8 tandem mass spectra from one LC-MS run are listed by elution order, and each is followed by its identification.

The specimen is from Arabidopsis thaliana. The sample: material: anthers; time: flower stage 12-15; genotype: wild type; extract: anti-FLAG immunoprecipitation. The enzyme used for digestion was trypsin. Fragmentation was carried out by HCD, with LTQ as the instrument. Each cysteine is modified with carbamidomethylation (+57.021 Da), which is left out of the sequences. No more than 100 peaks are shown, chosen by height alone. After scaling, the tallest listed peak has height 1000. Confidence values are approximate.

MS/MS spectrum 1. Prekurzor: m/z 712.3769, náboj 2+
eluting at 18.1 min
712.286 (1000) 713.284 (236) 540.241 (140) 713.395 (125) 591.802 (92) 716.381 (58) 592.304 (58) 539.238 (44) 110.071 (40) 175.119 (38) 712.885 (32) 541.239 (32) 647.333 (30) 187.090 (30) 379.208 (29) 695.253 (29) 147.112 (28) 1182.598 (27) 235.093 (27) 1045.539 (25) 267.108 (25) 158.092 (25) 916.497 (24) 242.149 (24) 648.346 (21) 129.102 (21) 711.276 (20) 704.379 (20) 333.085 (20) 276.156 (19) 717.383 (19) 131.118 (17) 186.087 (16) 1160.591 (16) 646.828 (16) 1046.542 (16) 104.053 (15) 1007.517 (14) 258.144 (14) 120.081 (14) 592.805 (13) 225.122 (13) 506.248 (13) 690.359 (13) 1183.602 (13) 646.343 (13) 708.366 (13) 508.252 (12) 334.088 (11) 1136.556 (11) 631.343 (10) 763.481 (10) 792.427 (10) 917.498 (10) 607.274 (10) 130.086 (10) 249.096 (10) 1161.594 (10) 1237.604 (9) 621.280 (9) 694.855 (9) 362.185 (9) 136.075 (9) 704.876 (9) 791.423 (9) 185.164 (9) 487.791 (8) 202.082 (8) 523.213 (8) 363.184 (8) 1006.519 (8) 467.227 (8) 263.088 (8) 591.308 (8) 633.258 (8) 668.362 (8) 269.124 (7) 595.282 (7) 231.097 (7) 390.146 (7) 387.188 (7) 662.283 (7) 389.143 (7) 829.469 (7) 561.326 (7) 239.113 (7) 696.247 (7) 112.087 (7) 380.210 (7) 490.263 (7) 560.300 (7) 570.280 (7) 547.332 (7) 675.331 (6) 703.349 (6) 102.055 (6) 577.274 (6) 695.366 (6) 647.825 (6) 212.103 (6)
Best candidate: IQHESIPLTEEK (secure, 99%)
Fragment matches: 147.11: y1, 276.16: y2, 506.25: y4, 716.38: y6, 829.47: y7, 916.50: y8, 1045.54: y9, 1182.60: y10, 591.80: y10^2, 242.15: b2, 379.21: b3, 508.25: b4, 595.28: b5, 708.37: b6, 129.10: y1-18, 130.09: y1-17, 258.14: y2-18, 387.19: y3-18, 646.83: y11-18^2, 225.12: b2-17, 362.19: b3-17, 577.27: b5-18, 690.36: b6-18, 467.23: int. HESI, 570.28: int. PLTEE, 102.06: E immonium, 110.07: H immonium, 380.21: b3+i, 592.30: y10^2+i, 592.81: y10^2+2i, 717.38: y6+i, 917.50: y8+i, 1046.54: y9+i, 1183.60: y10+i
Apparently also in the isolation window: NATESQSLTSIDR (2+), giving 175.12: y1, 186.09: b2, 490.26: y4, 591.31: y5, 791.42: y7, 1006.52: y9

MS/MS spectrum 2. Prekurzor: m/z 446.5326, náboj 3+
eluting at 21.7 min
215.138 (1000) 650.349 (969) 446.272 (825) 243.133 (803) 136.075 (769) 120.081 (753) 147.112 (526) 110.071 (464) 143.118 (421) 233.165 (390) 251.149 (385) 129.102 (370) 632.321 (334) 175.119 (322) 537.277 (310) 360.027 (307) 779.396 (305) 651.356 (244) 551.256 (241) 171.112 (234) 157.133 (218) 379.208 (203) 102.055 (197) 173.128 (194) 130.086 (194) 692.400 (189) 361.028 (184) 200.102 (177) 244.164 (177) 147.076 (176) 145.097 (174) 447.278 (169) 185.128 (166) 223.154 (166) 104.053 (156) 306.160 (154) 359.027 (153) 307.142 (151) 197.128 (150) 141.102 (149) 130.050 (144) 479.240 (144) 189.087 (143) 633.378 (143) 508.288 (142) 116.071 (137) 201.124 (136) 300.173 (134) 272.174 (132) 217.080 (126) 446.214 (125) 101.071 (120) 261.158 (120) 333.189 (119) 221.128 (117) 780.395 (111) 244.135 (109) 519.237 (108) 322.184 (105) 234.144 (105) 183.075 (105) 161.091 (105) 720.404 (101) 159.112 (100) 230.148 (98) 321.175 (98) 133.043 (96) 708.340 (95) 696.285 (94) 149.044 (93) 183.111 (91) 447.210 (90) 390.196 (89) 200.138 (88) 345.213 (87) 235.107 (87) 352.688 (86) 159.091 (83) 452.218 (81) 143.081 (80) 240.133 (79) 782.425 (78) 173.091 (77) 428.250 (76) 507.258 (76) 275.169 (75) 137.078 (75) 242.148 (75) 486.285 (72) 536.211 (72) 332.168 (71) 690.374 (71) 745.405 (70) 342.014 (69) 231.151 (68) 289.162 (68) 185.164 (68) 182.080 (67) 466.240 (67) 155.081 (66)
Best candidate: HLPMYDEMSSK (secure, 99%)
Fragment matches: 147.11: y1, 234.14: y2, 321.18: y3, 161.09: y3^2, 452.22: y4, 696.29: y6, 251.15: b2, 479.24: b4, 129.10: y1-18, 130.09: y1-17, 223.15: a2, 102.06: E immonium, 104.05: M immonium, 110.07: H immonium, 136.08: Y immonium, 137.08: Y immonium+i

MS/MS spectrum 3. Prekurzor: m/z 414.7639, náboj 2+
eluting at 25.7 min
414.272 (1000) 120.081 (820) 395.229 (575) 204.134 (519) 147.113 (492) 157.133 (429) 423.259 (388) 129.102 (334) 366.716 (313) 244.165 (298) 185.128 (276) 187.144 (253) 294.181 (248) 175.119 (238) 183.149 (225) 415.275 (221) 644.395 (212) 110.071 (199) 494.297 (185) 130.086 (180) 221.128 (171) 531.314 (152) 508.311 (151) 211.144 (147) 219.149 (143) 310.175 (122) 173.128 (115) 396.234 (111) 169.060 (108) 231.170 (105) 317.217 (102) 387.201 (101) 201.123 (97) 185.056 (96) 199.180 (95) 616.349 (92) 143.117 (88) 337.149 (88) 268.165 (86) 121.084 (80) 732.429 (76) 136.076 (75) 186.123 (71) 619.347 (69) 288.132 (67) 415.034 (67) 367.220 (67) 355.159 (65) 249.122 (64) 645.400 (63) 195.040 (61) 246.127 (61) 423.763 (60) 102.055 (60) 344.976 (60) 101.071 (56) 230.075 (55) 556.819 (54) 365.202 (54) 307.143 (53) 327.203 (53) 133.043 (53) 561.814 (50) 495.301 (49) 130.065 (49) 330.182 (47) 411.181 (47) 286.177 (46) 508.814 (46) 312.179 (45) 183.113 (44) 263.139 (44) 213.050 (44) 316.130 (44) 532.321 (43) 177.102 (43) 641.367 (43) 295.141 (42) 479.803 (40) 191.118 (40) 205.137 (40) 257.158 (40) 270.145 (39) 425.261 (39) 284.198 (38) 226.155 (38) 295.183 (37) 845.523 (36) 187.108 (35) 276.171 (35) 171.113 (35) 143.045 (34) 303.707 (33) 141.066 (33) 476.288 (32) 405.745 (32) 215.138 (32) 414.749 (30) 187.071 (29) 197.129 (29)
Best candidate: ALISSLPK (probable, 90%)
Fragment matches: 147.11: y1, 244.17: y2, 531.31: y5, 644.40: y6, 185.13: b2, 129.10: y1-18, 130.09: y1-17, 226.16: y2-18, 257.16: y5-18^2, 157.13: a2, 532.32: y5+i, 645.40: y6+i

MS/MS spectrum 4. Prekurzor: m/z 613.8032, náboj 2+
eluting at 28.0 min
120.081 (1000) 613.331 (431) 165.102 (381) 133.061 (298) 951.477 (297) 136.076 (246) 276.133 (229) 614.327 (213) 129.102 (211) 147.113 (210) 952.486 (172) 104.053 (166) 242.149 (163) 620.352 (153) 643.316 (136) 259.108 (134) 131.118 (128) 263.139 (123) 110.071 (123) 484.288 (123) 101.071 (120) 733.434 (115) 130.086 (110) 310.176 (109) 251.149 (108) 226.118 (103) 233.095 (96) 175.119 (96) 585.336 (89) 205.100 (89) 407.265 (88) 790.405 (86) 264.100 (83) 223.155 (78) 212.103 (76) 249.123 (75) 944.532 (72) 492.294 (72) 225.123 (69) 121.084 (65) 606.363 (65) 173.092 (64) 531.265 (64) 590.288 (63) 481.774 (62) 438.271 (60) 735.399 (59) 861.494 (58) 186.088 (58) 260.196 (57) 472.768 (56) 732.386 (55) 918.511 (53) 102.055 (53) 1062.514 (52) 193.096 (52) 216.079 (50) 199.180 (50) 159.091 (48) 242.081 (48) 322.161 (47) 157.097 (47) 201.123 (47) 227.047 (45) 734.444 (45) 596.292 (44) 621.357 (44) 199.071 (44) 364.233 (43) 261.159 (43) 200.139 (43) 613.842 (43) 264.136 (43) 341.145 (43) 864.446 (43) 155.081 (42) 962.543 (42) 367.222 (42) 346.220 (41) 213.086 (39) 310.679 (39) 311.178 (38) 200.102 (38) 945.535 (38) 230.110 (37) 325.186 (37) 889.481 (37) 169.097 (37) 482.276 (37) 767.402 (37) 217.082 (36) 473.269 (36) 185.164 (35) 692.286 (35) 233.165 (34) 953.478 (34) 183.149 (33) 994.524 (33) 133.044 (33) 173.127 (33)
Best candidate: FQSEEAQFLK (secure, 99%)
Fragment matches: 147.11: y1, 260.20: y2, 407.27: y3, 606.36: y5, 735.40: y6, 864.45: y7, 951.48: y8, 276.13: b2, 692.29: b6, 129.10: y1-18, 130.09: y1-17, 1062.51: y9-17, 531.27: y9-18^2, 259.11: b2-17, 101.07: Q immonium, 102.06: E immonium, 120.08: F immonium, 121.08: F immonium+i, 952.49: y8+i

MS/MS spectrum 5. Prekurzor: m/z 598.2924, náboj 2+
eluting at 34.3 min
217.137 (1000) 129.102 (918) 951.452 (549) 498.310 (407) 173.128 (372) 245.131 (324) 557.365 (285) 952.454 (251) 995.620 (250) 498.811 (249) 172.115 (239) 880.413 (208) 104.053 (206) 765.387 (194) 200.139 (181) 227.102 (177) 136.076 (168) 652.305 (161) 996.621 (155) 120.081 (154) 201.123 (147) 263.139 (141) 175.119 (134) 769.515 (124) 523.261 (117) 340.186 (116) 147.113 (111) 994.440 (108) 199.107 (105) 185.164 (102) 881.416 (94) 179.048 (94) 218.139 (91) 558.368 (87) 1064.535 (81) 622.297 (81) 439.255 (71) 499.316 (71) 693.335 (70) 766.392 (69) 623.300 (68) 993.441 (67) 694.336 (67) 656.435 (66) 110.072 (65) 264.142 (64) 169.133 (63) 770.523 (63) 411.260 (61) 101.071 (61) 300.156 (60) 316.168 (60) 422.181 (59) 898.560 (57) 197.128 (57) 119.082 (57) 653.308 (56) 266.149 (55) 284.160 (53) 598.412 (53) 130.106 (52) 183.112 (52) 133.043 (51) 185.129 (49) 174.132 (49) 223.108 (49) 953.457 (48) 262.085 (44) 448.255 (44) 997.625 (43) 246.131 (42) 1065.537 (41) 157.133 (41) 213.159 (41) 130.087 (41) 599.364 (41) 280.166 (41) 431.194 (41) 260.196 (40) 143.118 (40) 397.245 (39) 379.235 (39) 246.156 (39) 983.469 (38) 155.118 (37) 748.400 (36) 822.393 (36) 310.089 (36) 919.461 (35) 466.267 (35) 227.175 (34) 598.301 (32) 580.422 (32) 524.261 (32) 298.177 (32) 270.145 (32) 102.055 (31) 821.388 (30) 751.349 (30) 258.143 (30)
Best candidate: MLADLENYAR (secure, 99%)
Fragment matches: 175.12: y1, 246.16: y2, 523.26: y4, 652.31: y5, 765.39: y6, 880.41: y7, 951.45: y8, 1064.54: y9, 245.13: b2, 316.17: b3, 431.19: b4, 217.14: a2, 300.16: int. LAD, 102.06: E immonium, 104.05: M immonium, 136.08: Y immonium, 218.14: a2+i, 524.26: y4+i, 653.31: y5+i, 766.39: y6+i, 881.42: y7+i, 952.45: y8+i, 953.46: y8+2i, 1065.54: y9+i

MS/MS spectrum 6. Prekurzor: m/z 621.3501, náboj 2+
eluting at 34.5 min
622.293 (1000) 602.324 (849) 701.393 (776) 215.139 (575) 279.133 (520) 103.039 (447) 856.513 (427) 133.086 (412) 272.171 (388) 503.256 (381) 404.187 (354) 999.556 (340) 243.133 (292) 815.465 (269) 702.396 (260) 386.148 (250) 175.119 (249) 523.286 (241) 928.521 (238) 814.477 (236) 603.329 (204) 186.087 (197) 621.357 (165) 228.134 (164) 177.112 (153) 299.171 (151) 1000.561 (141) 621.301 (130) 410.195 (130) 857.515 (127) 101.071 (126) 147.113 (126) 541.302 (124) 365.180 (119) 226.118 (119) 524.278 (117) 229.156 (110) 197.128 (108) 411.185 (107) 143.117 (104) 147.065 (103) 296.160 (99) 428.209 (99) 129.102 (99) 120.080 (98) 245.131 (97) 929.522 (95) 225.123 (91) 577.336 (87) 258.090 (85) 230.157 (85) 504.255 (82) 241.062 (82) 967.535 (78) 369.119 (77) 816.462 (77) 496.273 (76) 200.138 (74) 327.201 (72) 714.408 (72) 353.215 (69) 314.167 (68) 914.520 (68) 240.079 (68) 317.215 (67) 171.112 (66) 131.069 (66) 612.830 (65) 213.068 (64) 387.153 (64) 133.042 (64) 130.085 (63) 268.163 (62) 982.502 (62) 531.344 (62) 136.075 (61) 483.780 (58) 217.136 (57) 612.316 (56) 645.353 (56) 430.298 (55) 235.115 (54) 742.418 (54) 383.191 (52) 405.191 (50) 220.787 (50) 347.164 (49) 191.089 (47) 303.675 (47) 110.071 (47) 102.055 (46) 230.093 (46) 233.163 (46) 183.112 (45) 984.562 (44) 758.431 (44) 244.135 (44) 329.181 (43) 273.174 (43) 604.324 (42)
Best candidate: ELANLVVVGGDR (probable, 90%)
Fragment matches: 175.12: y1, 347.16: y3, 404.19: y4, 503.26: y5, 602.32: y6, 701.39: y7, 814.48: y8, 928.52: y9, 999.56: y10, 243.13: b2, 314.17: b3, 428.21: b4, 541.30: b5, 225.12: b2-18, 296.16: b3-18, 411.19: b4-17, 523.29: b5-18, 102.06: a1, 215.14: a2, 612.83: p-17^2, 186.09: int. AN, 200.14: int. NL-28, 228.13: int. NL, 299.17: int. LAN, 327.20: int. NLV, 244.14: b2+i, 405.19: y4+i, 504.26: y5+i, 603.33: y6+i, 702.40: y7+i, 929.52: y9+i, 1000.56: y10+i

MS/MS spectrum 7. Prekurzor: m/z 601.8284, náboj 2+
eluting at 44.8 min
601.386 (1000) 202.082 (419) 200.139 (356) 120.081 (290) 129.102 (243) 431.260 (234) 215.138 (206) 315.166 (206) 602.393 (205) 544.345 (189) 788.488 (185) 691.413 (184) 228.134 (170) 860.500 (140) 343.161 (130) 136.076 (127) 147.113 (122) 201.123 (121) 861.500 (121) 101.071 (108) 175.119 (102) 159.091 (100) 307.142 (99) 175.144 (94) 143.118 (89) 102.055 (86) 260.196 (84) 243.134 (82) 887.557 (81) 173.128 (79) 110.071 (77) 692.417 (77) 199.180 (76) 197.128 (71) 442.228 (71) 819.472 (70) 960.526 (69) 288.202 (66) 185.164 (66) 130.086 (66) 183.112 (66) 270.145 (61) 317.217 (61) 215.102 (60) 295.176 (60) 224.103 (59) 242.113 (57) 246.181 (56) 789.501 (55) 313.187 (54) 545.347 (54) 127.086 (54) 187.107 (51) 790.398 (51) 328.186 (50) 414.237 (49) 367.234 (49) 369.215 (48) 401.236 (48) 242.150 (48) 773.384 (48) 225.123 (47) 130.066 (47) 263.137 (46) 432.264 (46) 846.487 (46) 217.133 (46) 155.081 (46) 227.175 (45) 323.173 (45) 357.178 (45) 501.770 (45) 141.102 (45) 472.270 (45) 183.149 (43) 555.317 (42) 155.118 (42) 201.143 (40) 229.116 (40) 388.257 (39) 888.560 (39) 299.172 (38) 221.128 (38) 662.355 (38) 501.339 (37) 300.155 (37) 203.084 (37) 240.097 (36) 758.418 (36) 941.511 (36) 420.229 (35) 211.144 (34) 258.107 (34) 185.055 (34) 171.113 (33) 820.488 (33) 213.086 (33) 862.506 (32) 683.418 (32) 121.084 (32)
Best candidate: ELGIQELICK (probable, 90%)
Fragment matches: 147.11: y1, 307.14: y2, 420.23: y3, 662.36: y5, 960.53: y8, 243.13: b2, 300.16: b3, 129.10: y1-18, 130.09: y1-17, 773.38: y6-17, 225.12: b2-18, 102.06: a1, 215.14: a2, 101.07: Q immonium

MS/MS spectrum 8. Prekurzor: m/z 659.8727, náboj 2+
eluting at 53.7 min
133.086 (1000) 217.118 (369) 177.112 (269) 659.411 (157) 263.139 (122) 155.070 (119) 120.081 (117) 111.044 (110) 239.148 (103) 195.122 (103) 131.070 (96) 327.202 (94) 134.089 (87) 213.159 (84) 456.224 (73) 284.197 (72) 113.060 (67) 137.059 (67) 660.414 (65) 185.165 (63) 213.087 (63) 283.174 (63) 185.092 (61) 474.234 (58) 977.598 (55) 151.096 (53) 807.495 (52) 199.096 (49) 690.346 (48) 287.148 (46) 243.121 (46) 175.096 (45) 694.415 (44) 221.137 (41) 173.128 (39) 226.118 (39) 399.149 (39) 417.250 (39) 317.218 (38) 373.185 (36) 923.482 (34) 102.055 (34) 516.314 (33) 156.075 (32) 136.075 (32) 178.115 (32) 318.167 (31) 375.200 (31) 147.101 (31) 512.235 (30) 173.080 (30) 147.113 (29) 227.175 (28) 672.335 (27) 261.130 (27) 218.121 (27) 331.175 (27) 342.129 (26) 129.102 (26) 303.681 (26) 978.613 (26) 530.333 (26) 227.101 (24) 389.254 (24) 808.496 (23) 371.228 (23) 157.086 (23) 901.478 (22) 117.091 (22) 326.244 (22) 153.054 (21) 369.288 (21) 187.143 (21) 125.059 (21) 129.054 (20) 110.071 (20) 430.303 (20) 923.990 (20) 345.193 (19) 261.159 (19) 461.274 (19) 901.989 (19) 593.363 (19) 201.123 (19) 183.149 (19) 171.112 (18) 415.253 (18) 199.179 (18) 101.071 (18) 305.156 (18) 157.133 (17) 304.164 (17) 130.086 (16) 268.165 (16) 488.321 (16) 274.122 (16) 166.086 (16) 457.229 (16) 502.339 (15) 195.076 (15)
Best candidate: DPEGLLTYLGLK (probable, 90%)
Fragment matches: 147.11: y1, 317.22: y3, 430.30: y4, 593.36: y5, 694.42: y6, 807.50: y7, 977.60: y9, 213.09: b2, 342.13: b3, 399.15: b4, 512.24: b5, 129.10: y1-18, 130.09: y1-17, 195.08: b2-18, 185.09: a2, 102.06: E immonium, 136.08: Y immonium, 808.50: y7+i